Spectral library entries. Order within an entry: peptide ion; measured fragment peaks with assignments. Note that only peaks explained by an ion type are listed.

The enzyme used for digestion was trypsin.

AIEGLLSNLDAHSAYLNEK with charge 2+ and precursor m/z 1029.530
- 147.113|10 y1
- 157.133|85 a2
- 169.061|6 int. EG-H2O
- 185.128|74 b2
- 187.072|11 int. EG
- 201.124|5 int. LS
- 244.092|6 int. NE
- 258.146|8 y2-H2O
- 276.156|20 y2
- 282.146|8 int. IEG-H2O
- 284.196|6 int. GLL
- 300.155|44 int. IEG
- 314.173|7 b3
- 353.181|8 b4-H2O
- 371.191|95 b4
- 373.171|6 y3-NH3
- 390.197|39 y3
- 413.240|8 int. IEGL
- 456.280|47 a5
- 466.264|10 b5-H2O
- 484.277|64 b5
- 486.264|7 y4-NH3
- 503.283|32 y4
- 597.363|10 b6
- 666.348|23 y5
- 737.388|30 y6
- 824.414|41 y7
- 961.474|28 y8
- 1032.506|40 y9
- 1147.537|33 y10
- 1260.612|20 y11
- 1374.662|33 y12
- 1375.663|37 b14-NH3
- 1443.693|7 y13-H2O
- 1444.677|18 y13-NH3
- 1461.689|100 y13
- 1574.776|42 y14
Match confidence: almost certain

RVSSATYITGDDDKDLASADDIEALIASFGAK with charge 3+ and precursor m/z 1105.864
- 201.124|8 y2-NH3
- 244.129|8 int. DK
- 275.171|21 y3
- 314.169|10 int. IEA
- 389.130|13 int. TGDD
- 422.240|22 y4
- 474.180|7 int. DDDK
- 501.279|11 b5
- 509.267|37 y5
- 580.305|54 y6
- 602.319|27 b6
- 693.389|26 y7
- 737.388|31 a7
- 765.383|68 b7
- 806.468|13 y8
- 850.470|66 a8
- 877.502|32 y9
- 878.465|100 b8
- 951.520|15 a9
- 961.515|7 b9-H2O
- 979.518|47 b9
- 1006.554|26 y10
- 1036.536|7 b10
- 1119.639|13 y11
- 1151.570|22 b11
- 1234.652|16 y12
- 1266.607|32 b12
- 1349.687|20 y13
- 1363.588|9 b13-H2O
- 1381.616|63 b13
- 1420.728|8 y14
- 1606.728|15 b15-H2O
- 1624.737|46 b15
- 1737.799|13 b16
- 2196.972|20 b21
Match confidence: almost certain